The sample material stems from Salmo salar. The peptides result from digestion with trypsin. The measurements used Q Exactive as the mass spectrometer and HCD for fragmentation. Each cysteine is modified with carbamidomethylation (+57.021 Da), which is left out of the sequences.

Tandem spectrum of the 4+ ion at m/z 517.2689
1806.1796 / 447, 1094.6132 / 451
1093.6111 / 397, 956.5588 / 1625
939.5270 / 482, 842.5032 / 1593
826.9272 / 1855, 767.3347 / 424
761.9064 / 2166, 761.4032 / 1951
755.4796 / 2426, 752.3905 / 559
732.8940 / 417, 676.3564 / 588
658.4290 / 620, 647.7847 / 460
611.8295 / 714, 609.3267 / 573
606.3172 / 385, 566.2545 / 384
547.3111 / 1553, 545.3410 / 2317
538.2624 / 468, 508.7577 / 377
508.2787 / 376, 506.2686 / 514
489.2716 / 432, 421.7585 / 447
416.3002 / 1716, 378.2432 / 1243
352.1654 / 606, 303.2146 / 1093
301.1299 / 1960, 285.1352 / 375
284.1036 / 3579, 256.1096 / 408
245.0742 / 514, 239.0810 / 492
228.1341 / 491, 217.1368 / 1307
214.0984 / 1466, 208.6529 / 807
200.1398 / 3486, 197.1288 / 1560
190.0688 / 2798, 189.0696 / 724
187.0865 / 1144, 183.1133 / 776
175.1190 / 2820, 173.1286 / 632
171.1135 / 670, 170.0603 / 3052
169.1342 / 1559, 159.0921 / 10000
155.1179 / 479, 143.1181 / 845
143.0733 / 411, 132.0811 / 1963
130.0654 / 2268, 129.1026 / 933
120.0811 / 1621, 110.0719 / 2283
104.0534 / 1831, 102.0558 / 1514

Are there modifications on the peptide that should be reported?
No, none.

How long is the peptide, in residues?
Residue count: 17.

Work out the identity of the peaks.
y1 +R 175.1190
y2 +K 303.2146
y3 +L 416.3002
y3(2+) 208.6529
y4 +E 545.3410
y5 +L 658.4290
y6 +P 755.4796
y6(2+) 378.2432
y7 +S 842.5032
y7(2+) 421.7585
y8 +N 956.5588
y9 +H 1093.6111
y9(2+) 547.3111
y10(2+) +E 611.8295
y11(2+) +E 676.3564
y12(2+) +L 732.8940
y13(2+) +G 761.4032
y14(2+) +M 826.9272
b2 +WN 301.1299
y3-NH3(2+) 200.1398
y8-NH3 939.5270
b2-NH3 284.1036
b11-NH3(2+) 647.7847
int. GL-CO 143.1181
int. GL 171.1135
int. MG 189.0696
int. NI 228.1341
immonium E 102.0558
immonium M 104.0534
immonium H 110.0719
immonium W 159.0921
y13(2+) M+1 761.9064
y9 M+1 1094.6132

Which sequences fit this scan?
WNIMGLEEHNSPLELKR - 0.99

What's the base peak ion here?
m/z 159.0921 is assigned as immonium W, that is, the immonium ion of tryptophan.

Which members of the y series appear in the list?
y1, y2, y3, y4, y5, y6, y7, y8, y9, y10, y11, y12, y13 and y14.

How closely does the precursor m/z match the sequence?
Theory gives m/z 517.2677; the error is then +2.4 ppm.

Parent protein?
Complement C5 isoform X1 (c5, A0A1S3PRG9), residues 1046 to 1062.